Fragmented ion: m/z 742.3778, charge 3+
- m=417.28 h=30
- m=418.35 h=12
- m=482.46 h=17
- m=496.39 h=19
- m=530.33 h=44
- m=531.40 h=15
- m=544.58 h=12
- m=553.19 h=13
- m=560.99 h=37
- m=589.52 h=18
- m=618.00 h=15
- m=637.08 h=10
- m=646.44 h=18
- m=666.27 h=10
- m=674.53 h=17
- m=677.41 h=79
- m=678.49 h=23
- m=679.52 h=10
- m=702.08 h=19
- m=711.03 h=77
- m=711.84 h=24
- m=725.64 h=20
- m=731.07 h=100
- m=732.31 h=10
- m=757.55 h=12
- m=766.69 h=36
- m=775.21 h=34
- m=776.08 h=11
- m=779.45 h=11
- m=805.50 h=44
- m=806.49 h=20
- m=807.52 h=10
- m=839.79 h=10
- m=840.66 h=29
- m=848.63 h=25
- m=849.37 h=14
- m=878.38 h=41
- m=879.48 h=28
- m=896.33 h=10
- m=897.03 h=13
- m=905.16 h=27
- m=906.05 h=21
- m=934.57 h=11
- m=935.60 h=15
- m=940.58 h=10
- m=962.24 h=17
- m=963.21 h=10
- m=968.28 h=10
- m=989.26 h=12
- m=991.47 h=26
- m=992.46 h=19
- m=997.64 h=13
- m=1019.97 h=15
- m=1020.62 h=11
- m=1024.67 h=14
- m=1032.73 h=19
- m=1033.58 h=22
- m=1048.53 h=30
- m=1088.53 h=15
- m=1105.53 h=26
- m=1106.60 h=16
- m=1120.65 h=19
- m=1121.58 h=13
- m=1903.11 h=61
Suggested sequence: no reliable match
Neutral mass: 2224.112 Da

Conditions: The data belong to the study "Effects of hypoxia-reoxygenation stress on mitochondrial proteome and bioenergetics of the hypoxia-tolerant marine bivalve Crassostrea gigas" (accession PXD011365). Sample origin: Magallana gigas. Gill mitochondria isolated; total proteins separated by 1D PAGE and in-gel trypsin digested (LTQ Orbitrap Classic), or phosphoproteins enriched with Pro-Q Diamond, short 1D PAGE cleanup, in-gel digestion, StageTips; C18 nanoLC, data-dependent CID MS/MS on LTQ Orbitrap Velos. Conditions of this sample: material: gill mitochondria; extract: phosphoprotein-enriched mitochondrial proteins. Digested with trypsin. The technique used to fragment the peptides was CID. MS2 resolution: low (0.5 m/z tolerance).